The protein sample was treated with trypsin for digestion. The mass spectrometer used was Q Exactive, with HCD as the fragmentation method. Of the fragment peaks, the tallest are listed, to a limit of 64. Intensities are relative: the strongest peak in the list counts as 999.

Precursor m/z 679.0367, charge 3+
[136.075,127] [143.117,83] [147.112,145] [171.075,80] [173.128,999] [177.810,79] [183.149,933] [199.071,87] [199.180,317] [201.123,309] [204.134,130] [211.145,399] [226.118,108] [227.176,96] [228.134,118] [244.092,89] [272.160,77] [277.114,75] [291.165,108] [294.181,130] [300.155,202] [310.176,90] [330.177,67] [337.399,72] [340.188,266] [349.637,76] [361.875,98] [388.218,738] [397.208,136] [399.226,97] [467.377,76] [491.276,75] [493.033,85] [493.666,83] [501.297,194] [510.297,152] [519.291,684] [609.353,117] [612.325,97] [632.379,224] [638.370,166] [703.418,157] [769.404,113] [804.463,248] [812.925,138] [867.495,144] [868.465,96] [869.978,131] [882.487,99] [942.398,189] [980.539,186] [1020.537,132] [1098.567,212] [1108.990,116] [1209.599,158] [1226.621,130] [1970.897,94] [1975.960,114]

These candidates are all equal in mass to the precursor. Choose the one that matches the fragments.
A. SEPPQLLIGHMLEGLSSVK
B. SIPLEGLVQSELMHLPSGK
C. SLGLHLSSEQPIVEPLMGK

Answer: B
b and y ions that find a matching peak: 1 for A, 12 for B and 3 for C.

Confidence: high, 99%
Peaks accounted for: 147.112 -> y1; 204.134 -> y2; 291.165 -> y3; 388.218 -> y4; 501.297 -> y5; 638.370 -> y6; 769.404 -> y7; 882.487 -> y8; 1098.567 -> y10; 1226.621 -> y11; 812.925 -> y15²⁺; 612.325 -> y17³⁺; 201.123 -> b2; 1209.599 -> y11-NH3; 173.128 -> a2; 300.155 -> internal LEG; 340.188 -> internal PLE; 397.208 -> internal PLEG; 399.226 -> internal EGLV